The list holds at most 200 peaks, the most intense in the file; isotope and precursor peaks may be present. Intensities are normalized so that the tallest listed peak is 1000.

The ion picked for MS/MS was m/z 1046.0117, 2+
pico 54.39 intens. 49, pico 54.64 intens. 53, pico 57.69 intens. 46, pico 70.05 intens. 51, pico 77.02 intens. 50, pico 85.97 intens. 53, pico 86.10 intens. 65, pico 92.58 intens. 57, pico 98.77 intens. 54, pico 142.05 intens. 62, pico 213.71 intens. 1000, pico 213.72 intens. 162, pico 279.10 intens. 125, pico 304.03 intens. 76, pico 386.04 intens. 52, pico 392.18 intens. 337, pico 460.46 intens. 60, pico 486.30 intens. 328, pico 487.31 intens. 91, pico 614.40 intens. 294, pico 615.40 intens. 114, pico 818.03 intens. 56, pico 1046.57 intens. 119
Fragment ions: {"486.30": "y4", "614.40": "y5 +K", "279.10": "b2 +DY", "392.18": "b3 +L", "86.10": "imm L/I", "487.31": "y4 M+1", "615.40": "y5 M+1"}
Assignment: DYLMTQVGNPDGADKPNKK
Estimated confidence: 0.60
Alternative assignments: anything else, 0.40
Measured neutral mass: 2090.009 Da

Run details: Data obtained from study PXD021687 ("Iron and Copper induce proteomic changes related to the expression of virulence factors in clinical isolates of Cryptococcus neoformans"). Biological source: Cryptococcus neoformans VNI. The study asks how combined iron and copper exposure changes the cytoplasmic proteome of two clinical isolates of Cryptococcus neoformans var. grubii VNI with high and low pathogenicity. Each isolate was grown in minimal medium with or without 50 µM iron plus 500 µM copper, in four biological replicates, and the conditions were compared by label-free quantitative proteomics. Sample details: strain: clinical isolate 2807 (VNI); material: cytoplasmic protein extract of yeast cells; medium: minimal medium. Peptides were produced with trypsin as the protease. Data were collected on Q Exactive HF.